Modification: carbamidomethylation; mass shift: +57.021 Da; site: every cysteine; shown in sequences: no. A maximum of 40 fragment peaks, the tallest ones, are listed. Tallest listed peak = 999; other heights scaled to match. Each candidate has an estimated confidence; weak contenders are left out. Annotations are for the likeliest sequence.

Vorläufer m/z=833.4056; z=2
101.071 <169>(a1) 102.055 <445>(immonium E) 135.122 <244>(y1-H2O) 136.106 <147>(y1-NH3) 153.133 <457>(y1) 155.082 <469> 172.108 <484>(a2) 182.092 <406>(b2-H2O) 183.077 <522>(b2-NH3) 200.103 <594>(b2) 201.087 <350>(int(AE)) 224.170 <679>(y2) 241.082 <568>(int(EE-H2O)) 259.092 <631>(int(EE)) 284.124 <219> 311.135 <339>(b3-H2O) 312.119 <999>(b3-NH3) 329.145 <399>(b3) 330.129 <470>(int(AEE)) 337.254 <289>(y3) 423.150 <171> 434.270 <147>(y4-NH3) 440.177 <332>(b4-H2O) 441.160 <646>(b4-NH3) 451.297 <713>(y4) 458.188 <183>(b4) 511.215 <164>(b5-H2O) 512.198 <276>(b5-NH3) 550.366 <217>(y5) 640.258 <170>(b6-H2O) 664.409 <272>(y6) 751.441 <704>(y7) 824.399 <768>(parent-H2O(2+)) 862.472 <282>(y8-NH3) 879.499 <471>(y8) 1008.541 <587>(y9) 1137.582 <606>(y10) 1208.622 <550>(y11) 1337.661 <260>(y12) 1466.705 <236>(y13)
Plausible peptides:
1. QAEEAEEQSNVNLAK(+6.02) [0.99]
Modifications: a heavy SILAC label on K15 | Elemental formula: C61[13C]6H110N20O29 | Monoisotopic mass: 1664.7949 Da | Matched intensity: 95% | Bonds covered: 13 of 14 | Observed mass: 1664.797 Da | Residues whose order the peaks leave open: Q1-A2

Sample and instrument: Species of origin: Mus musculus. The sample: treatment: pulsed SILAC heavy lysine diet. The protease here was trypsin. MS2 fragmentation method: HCD.